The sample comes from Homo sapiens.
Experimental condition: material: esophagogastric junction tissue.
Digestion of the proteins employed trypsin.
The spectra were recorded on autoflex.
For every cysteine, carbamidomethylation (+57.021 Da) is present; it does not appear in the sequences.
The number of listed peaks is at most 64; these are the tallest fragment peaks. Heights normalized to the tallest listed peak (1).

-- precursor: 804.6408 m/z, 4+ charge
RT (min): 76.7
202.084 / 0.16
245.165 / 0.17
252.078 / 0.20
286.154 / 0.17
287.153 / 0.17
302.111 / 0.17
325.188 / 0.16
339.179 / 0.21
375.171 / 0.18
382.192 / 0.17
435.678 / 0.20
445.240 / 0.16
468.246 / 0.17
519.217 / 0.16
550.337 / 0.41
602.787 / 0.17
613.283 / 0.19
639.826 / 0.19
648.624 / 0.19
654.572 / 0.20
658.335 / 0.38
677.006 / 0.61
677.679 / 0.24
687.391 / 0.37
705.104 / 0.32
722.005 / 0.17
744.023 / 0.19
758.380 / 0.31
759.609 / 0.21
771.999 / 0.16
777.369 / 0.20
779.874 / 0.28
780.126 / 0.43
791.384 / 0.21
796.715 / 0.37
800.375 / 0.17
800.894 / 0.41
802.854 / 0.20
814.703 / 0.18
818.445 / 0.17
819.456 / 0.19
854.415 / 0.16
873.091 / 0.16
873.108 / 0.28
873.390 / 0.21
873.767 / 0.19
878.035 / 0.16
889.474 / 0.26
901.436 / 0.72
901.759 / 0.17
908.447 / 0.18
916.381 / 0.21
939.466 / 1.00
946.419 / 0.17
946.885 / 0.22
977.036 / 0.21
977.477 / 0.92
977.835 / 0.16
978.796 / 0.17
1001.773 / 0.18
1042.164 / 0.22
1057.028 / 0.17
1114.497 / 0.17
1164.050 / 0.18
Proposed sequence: VWDLSDIDKDGHLDRDEFAVAMHLVYR
Confidence: 0.90
Molecular formula: C143H215N39O44S; Precursor mass error: -5.1 ppm; Protein: Epidermal growth factor receptor substrate 15-like 1 (EPS15L1, Q9UBC2); Protein positions: 167-193; Measured neutral mass: 3214.534 Da; Order taken from the database: D3-L4, S5-D10, G11-A19, L24-R27
Annotation:
202.084 / 0.16 "n/a"
245.165 / 0.17 "n/a"
252.078 / 0.20 "n/a"
286.154 / 0.17 "b2"
287.153 / 0.17 "n/a"
302.111 / 0.17 "n/a"
325.188 / 0.16 "n/a"
339.179 / 0.21 "n/a"
375.171 / 0.18 "n/a"
382.192 / 0.17 "int. MHL"
435.678 / 0.20 "n/a"
445.240 / 0.16 "y7^2"
468.246 / 0.17 "n/a"
519.217 / 0.16 "n/a"
550.337 / 0.41 "y4"
602.787 / 0.17 "n/a"
613.283 / 0.19 "n/a"
639.826 / 0.19 "n/a"
648.624 / 0.19 "n/a"
654.572 / 0.20 "n/a"
658.335 / 0.38 "n/a"
677.006 / 0.61 "y17^3"
677.679 / 0.24 "n/a"
687.391 / 0.37 "y5"
705.104 / 0.32 "n/a"
722.005 / 0.17 "n/a"
744.023 / 0.19 "n/a"
758.380 / 0.31 "n/a"
759.609 / 0.21 "n/a"
771.999 / 0.16 "n/a"
777.369 / 0.20 "n/a"
779.874 / 0.28 "y26^4"
780.126 / 0.43 "y26^4 isotope"
791.384 / 0.21 "n/a"
796.715 / 0.37 "n/a"
800.375 / 0.17 "p-NH3^4"
800.894 / 0.41 "n/a"
802.854 / 0.20 "n/a"
814.703 / 0.18 "n/a"
818.445 / 0.17 "y6"
819.456 / 0.19 "n/a"
854.415 / 0.16 "n/a"
873.091 / 0.16 "n/a"
873.108 / 0.28 "n/a"
873.390 / 0.21 "n/a"
873.767 / 0.19 "n/a"
878.035 / 0.16 "n/a"
889.474 / 0.26 "y7"
901.436 / 0.72 "y23^3"
901.759 / 0.17 "n/a"
908.447 / 0.18 "n/a"
916.381 / 0.21 "n/a"
939.466 / 1.00 "n/a"
946.419 / 0.17 "n/a"
946.885 / 0.22 "n/a"
977.036 / 0.21 "n/a"
977.477 / 0.92 "y25^3"
977.835 / 0.16 "n/a"
978.796 / 0.17 "n/a"
1001.773 / 0.18 "n/a"
1042.164 / 0.22 "n/a"
1057.028 / 0.17 "n/a"
1114.497 / 0.17 "b19^2"
1164.050 / 0.18 "b20^2"